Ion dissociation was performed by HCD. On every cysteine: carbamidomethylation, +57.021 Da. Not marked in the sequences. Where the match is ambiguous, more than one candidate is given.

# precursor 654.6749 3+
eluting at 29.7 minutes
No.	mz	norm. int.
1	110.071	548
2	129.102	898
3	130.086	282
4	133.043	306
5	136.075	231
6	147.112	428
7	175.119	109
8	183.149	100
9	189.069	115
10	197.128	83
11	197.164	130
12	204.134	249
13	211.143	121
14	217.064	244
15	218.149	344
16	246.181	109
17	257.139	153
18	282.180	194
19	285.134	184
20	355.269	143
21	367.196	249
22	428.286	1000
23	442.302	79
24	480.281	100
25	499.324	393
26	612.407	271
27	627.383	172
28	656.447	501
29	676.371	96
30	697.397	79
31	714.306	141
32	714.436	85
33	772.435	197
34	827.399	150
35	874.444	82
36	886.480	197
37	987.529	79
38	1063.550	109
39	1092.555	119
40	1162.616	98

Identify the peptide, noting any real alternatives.
* KIISNASCTTNCLAPLAK (confidence 99%)

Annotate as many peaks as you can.
147.112 = y1, 218.149 = y2, 428.286 = y4, 499.324 = y5, 612.407 = y6, 772.435 = y7, 886.480 = y8, 987.529 = y9, 355.269 = b3, 442.302 = b4, 627.383 = b6, 874.444 = b8, 129.102 = y1-H2O, 130.086 = y1-NH3, 183.149 = PL-CO internal, 211.143 = PL internal, 282.180 = LAP internal, 133.043 = immonium C(cam)

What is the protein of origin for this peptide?
Glyceraldehyde-3-phosphate dehydrogenase (GAPDH, P04406), residues 145 to 162.